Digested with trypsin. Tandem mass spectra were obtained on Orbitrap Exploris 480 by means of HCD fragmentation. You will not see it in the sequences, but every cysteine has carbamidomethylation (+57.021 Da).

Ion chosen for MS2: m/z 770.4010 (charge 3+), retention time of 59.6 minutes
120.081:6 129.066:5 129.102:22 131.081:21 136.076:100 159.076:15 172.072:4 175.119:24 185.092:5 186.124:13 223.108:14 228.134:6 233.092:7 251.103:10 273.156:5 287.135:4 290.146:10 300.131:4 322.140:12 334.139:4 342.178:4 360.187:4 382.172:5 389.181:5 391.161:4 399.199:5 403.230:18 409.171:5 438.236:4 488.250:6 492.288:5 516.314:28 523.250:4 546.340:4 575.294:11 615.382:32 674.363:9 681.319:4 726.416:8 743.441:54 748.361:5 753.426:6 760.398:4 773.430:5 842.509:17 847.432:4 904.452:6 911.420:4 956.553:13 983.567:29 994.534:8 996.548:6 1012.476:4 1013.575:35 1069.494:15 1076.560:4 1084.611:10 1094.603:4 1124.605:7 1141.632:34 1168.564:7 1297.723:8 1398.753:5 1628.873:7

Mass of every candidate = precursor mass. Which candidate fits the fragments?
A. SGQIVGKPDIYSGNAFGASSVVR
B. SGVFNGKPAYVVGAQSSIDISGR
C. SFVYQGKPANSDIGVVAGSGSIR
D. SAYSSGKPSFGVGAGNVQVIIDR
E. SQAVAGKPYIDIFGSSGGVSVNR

Candidate D.

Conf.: 0.99
Interpreted peaks: imm(F) (120.081) | int(GA) (129.066) | a2 (131.081) | imm(Y) (136.076) | b2 (159.076) | int(GN) (172.072) | y1 (175.119) | int(PS) (185.092) | int(GK) (186.124) | int(YS-CO) (223.108) | int(VQ) (228.134) | int(YS-H2O) (233.092) | int(YS) (251.103) | int(SGK) (273.156) | y2 (290.146) | int(GAGN) (300.131) | b3 (322.140) | int(NVQ) (342.178) | int(SSGK) (360.187) | int(PSFG) (389.181) | b4-H2O (391.161) | int(GNVQ) (399.199) | y3 (403.230) | b4 (409.171) | int(PSFGV) (488.250) | y4 (516.314) | y5 (615.382) | b7 (681.319) | y6-NH3 (726.416) | y6 (743.441) | y7 (842.509) | y8 (956.553) | y20²⁺ (994.534) | y9-NH3 (996.548) | b10 (1012.476) | y9 (1013.575) | b11 (1069.494) | y10 (1084.611) | y11-NH3 (1124.605) | y11 (1141.632) | b12 (1168.564) | y13 (1297.723) | y16 (1628.873)